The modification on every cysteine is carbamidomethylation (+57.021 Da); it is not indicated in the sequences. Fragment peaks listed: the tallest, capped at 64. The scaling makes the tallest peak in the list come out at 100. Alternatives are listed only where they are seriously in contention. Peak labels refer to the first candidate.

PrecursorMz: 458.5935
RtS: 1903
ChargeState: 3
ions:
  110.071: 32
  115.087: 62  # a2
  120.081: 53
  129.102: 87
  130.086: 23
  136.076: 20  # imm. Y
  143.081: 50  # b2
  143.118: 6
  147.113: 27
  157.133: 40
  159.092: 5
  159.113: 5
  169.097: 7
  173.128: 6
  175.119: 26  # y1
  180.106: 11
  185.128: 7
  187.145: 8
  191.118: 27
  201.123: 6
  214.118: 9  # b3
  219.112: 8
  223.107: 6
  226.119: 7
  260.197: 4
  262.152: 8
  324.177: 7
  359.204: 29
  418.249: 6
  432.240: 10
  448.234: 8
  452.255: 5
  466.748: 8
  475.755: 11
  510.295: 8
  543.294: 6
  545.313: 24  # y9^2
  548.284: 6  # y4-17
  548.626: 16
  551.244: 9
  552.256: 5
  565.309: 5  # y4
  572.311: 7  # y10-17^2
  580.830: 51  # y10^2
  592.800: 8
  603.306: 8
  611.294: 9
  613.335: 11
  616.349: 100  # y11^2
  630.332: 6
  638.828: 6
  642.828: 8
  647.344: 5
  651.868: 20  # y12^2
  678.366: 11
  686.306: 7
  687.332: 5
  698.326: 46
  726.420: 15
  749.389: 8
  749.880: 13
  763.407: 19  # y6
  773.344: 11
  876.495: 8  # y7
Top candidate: AAAAGRIPTNYLR (99%)
PTMs: none | Cleavages seen: 8 of 12 | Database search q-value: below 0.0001 | Measured neutral mass: 1372.759 Da
Likely also present: SGKYDLDFKSPDDPSR/4 at m/z 457.47, with y2 262.15, y3 359.20, b5 551.24, y6 686.31, y7 773.34

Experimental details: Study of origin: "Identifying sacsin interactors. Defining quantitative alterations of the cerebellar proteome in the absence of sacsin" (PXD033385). The study covers Homo sapiens and Mus musculus. Conditions of this sample: strain: C57BL/6; material: cerebellum; genotype: wild type; extract: whole tissue lysate (8 M urea); method: Orbitrap Exploris 480. Digestion protease: trypsin. The method of fragmentation was HCD.